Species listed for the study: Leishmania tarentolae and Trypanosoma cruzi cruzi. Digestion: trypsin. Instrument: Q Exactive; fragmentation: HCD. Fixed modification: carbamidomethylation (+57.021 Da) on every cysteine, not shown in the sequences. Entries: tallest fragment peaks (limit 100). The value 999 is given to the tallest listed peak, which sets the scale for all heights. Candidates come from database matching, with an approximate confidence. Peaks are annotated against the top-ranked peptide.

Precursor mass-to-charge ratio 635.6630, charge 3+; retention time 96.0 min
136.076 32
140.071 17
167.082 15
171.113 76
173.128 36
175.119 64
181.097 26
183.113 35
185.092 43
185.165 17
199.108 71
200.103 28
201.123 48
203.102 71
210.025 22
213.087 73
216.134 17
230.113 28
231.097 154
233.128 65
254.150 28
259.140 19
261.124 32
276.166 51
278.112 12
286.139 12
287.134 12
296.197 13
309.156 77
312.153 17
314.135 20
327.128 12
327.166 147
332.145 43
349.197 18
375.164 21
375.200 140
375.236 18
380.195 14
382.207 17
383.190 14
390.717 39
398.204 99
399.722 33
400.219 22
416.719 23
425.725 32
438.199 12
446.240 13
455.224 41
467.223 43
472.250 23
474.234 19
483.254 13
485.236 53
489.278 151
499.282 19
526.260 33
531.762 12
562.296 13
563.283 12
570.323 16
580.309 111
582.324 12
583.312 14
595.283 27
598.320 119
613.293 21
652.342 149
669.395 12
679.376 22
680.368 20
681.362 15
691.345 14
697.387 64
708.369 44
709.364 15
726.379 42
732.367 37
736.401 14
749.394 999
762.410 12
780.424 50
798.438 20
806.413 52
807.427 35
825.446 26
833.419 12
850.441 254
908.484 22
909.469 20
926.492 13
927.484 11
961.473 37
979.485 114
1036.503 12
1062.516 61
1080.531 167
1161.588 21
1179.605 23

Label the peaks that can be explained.
mz,ion
749.394,y6
850.441,y7
1080.531,y9
231.097,int TE
489.278,y4
652.342,y5
327.166,b4
375.200,y6^2
598.320,int PTQASL
979.485,y8
398.204,int APTQ
309.156,b4-H2O
171.113,int PT-CO
213.087,int TE-H2O
199.108,int PT
203.102,int TE-CO
233.128,int PY-CO
175.119,y1
1062.516,y9-H2O
485.236,int PTQAS
276.166,y2
201.123,int SL
708.369,b8-H2O
332.145,int TET
726.379,b8
455.224,b5
961.473,y8-H2O
732.367,y6-NH3
173.128,int SL-CO
183.113,int SL-H2O
526.260,b6
261.124,int PY
425.725,y7^2
136.076,immonium Y
230.113,int TQ
200.103,int QA
595.283,b7-H2O
181.097,int PT-H2O
825.446,b9
1179.605,y10
472.250,y4-NH3
416.719,y7-H2O^2
400.219,int QASL
908.484,b10-H2O
375.164,int PYN
1161.588,y10-H2O
613.293,b7
314.135,int TET-H2O
909.469,b10-NH3
259.140,y2-NH3
474.234,int PYNV
375.236,y3
681.362,y12-H2O^2
926.492,b10
531.762,y9-H2O^2
833.419,y7-NH3
287.134,int QAS
278.112,int YN
438.199,b5-NH3

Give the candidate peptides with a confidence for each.
GAPTQASLVTETPYNVTR (0.99)